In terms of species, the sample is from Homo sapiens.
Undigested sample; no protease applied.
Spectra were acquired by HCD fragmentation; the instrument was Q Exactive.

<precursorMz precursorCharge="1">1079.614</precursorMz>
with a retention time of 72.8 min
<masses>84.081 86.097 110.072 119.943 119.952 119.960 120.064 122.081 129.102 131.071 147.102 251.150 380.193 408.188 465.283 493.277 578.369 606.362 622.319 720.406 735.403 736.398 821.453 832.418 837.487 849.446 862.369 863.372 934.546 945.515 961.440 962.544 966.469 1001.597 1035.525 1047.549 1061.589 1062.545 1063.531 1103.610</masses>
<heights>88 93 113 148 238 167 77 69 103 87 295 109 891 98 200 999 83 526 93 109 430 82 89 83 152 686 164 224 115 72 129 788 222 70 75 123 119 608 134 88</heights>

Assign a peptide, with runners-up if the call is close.
IEHIIENIV [almost certain]

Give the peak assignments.
* 837.487 = y7+
* 380.193 = b3+
* 493.277 = b4+
* 606.362 = b5+
* 735.403 = b6+
* 849.446 = b7+
* 832.418 = b7-NH3+
* 465.283 = a4+
* 578.369 = a5+
* 821.453 = a7+
* 251.150 = internal HI
* 86.097 = imm(L/I)
* 110.072 = imm(H)

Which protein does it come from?
Ribosomal L1 domain-containing protein 1 (RSL1D1, O76021), residues 223 to 231.